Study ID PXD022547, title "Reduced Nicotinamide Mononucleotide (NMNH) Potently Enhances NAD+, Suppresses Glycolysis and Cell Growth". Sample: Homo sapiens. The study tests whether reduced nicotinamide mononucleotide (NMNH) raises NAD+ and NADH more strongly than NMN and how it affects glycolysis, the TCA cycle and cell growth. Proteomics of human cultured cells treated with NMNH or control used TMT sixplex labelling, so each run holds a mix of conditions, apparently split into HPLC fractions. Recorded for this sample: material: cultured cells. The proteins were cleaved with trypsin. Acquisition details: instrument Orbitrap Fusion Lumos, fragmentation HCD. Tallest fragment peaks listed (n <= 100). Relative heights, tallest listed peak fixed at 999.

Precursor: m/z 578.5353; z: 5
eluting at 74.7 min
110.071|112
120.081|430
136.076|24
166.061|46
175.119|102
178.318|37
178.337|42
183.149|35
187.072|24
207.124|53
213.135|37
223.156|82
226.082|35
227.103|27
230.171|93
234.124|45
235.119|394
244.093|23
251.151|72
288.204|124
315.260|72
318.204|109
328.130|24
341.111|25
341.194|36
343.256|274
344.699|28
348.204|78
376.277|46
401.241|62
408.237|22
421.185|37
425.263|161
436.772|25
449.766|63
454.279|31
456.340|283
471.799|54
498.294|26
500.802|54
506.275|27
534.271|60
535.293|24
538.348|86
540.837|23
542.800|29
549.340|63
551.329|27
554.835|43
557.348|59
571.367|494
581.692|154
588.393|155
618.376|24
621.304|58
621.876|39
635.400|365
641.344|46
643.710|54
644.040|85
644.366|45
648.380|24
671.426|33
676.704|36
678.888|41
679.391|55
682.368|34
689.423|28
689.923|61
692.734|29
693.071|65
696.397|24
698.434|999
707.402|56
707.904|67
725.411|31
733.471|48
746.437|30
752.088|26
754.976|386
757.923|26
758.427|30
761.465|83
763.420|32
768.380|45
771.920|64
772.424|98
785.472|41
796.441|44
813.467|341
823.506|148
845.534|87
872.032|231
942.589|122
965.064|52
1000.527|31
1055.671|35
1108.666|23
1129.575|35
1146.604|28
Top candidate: (tmt)-ILDQNFGEPHIPSRLPPLPLHIR
Match probability: 99%
Chemical formula: C131[13C]4H215N36[15N]O33
Precursor mass error: +0.5 ppm
Matched intensity: 77%
Backbone bonds with an ion: 17 of 22
From protein: Phosphatase and actin regulator 4 (PHACTR4, Q8IZ21)
Position in protein: 398-420
Taxon: Homo sapiens
Measured neutral mass: 2887.640 Da
Residues whose order the peaks leave open: Q4-N5, G7-E8, P12-R14, P17-L18
Fragment annotation:
110.07,Imm-H
120.08,Imm-F
175.12,y1
187.07,int. GE
207.12,int. PH-CO
213.14,y3++
223.16,int. HI-CO
227.10,int. EP
230.17,tag ion
235.12,int. PH
244.09,int. DQ
251.15,int. HI
288.20,y2
315.26,a1
318.20,y5++
341.19,int. PSR
343.26,b1
348.20,int. PHI
408.24,y3-NH3
421.19,int. GEPH
425.26,y3
454.28,int. IPSR
456.34,b2
471.80,y8++
538.35,y4
549.34,y14+++
551.33,int. PSRLP
571.37,b3
581.69,y15+++
618.38,y5-NH3
635.40,y5
643.71,y17+++
644.04,y17+++ isotope
648.38,int. PSRLPP
671.43,int. PLPLHI
689.42,y12-H2O++
689.92,y12-NH3++
692.73,y18+++
693.07,y18+++ isotope
698.43,y12++
752.09,b18+++
754.98,y13++
785.47,a5
796.44,b5-NH3
813.47,b5
823.51,y14++
845.53,y7
872.03,y15++
942.59,y8
965.06,y17++
1000.53,b7-NH3
1055.67,y9
1129.58,b8-NH3
1146.60,b8